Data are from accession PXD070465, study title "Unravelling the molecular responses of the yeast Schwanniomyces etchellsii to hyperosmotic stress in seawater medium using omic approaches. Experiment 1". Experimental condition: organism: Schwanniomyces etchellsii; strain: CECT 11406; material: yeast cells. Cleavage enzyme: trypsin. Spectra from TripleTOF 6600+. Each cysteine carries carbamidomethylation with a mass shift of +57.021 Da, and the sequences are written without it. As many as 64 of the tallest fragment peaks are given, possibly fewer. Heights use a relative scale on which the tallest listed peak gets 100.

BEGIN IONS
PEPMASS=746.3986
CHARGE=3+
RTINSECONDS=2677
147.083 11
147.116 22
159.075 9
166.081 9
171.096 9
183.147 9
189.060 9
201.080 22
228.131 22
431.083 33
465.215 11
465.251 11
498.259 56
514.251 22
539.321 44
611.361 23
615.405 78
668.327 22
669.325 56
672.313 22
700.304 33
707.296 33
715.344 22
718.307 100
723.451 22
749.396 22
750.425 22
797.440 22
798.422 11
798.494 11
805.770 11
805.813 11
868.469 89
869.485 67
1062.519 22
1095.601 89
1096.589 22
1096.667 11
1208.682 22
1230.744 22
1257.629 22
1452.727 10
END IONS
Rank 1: NNQDFVPTILNIASVLSYTK - highly likely, 90%
Monoisotopic mass: 2236.1739 Da
Error: +0.0 ppm
Backbone bonds with an ion: 6 of 19
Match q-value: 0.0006
Order not shown by the fragments: N1-V6, P7-I9, N11-I12, S14-L16, S17-K20
Fragment annotation: [(498.26, "y4"), (797.44, "y7"), (868.47, "y8"), (1095.60, "y10"), (1208.68, "y11"), (718.31, "b6"), (700.30, "b6-H2O")]